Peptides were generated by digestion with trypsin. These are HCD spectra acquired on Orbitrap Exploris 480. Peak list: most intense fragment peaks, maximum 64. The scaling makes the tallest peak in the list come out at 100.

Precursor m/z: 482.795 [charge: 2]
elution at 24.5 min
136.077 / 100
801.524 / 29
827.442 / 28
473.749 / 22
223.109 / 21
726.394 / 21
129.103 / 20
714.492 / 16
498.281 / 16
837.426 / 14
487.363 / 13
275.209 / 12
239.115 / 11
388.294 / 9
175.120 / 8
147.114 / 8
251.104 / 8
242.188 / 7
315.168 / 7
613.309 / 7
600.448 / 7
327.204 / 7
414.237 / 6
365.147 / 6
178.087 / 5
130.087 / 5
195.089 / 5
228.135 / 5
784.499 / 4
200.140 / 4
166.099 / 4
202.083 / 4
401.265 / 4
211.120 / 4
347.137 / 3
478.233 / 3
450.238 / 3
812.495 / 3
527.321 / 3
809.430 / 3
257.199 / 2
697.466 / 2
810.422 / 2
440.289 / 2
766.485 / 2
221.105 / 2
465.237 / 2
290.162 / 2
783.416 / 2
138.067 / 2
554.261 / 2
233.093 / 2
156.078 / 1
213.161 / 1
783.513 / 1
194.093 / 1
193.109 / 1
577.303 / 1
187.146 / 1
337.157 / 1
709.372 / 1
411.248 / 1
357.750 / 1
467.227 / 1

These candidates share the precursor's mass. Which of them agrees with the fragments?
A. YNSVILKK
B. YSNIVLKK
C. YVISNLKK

B, which is YSNIVLKK. b and y ions matched in the spectrum: 8 for A, 13 for B and 6 for C.

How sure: 0.99
Fragment ions:
y1-H2O: 129.103
y1-NH3: 130.087
imm Y: 136.077
y1: 147.114
internal NI-CO: 200.140
internal SN: 202.083
internal IV: 213.161
a2: 223.109
internal NI: 228.135
b2-H2O: 233.093
internal LK: 242.188
b2: 251.104
y2-H2O: 257.199
y2: 275.209
internal SNI: 315.168
internal NIV: 327.204
a3: 337.157
b3-H2O: 347.137
y6++: 357.750
b3: 365.147
y3: 388.294
y7++: 401.265
internal SNIV: 414.237
internal NIVL: 440.289
a4: 450.238
b4: 478.233
y4: 487.363
b5: 577.303
y5: 600.448
y6-NH3: 697.466
y6: 714.492
y7-H2O: 783.513
y7-NH3: 784.499
y7: 801.524